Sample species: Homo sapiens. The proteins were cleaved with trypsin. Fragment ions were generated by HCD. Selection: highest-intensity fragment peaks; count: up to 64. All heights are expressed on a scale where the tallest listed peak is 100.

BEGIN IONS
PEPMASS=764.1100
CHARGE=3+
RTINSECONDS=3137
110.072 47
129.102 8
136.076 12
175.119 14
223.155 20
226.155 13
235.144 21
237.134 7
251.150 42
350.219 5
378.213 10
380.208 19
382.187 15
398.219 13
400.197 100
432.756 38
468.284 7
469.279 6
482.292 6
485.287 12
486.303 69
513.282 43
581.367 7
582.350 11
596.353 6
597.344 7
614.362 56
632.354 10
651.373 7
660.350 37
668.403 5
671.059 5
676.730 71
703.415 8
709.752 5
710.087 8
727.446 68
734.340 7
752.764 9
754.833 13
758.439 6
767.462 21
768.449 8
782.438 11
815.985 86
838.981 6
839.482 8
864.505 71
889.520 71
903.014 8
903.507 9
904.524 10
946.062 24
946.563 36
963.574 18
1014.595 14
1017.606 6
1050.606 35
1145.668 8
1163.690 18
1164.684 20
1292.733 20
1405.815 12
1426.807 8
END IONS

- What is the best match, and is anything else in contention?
  YVHLFPKLELSVHLQPITR (prob. 0.99)

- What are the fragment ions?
  - 110.072: imm. H
- 136.076: imm. Y
- 175.119: y(1)
- 223.155: int HL-CO
- 226.155: int PK
- 235.144: a(2)
- 237.134: int VH
- 251.150: int HL
- 350.219: int VHL
- 382.187: b(3)-H2O
- 398.219: int HLF
- 400.197: b(3)
- 432.756: y(7)++
- 468.284: int PKLE
- 469.279: y(4)-NH3
- 482.292: y(8)++
- 485.287: a(4)
- 486.303: y(4)
- 513.282: b(4)
- 581.367: int PKLEL
- 582.350: y(10)++
- 596.353: y(5)-H2O
- 614.362: y(5)
- 632.354: a(5)
- 660.350: b(5)
- 668.403: int PKLELS
- 676.730: y(17)+++
- 703.415: y(12)++
- 709.752: y(18)+++
- 710.087: y(18)+++ isotope
- 727.446: y(6)
- 758.439: precursor-NH3+++
- 767.462: y(13)++
- 782.438: b(13)++
- 815.985: y(14)++
- 838.981: b(14)++
- 839.482: b(14)++ isotope
- 864.505: y(7)
- 889.520: y(15)++
- 903.014: b(15)++
- 946.062: y(16)++
- 946.563: y(16)++ isotope
- 963.574: y(8)
- 1014.595: y(17)++
- 1050.606: y(9)
- 1163.690: y(10)
- 1164.684: y(10) isotope
- 1292.733: y(11)
- 1405.815: y(12)
- 1426.807: b(12)